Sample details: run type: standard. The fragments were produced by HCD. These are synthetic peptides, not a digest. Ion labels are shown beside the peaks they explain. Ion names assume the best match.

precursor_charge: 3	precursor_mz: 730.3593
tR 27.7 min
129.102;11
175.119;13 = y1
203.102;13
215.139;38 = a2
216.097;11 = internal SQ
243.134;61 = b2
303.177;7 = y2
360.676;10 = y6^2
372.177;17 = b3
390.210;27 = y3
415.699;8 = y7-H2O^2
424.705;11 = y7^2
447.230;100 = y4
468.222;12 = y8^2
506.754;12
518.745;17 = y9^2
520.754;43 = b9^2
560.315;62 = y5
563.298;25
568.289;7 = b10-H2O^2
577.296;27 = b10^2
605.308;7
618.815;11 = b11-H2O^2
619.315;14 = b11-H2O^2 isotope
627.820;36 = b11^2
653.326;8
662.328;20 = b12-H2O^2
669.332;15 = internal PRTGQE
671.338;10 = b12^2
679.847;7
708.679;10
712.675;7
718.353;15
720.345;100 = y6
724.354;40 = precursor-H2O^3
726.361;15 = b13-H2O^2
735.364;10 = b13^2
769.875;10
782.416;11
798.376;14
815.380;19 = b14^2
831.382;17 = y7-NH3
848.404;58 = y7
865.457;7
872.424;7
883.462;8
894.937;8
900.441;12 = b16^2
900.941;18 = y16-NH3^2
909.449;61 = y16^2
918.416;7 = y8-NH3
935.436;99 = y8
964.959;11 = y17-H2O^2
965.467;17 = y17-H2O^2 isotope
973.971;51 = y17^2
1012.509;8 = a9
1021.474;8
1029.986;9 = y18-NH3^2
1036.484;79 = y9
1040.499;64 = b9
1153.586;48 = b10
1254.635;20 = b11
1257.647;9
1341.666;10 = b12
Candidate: LEEPRTGQELTSQC[Carbamidomethyl]LGSQR
Match probability: 0.99
Modifications: carbamidomethylation on C14; Formula: C88H149N29O34S; Monoisotopic mass: 2188.0542 Da; Share of listed intensity explained: 87%; Cleavages seen: 12 of 18; Measured neutral mass: 2188.056 Da; Residues whose order the peaks leave open: L1-E2, P4-E9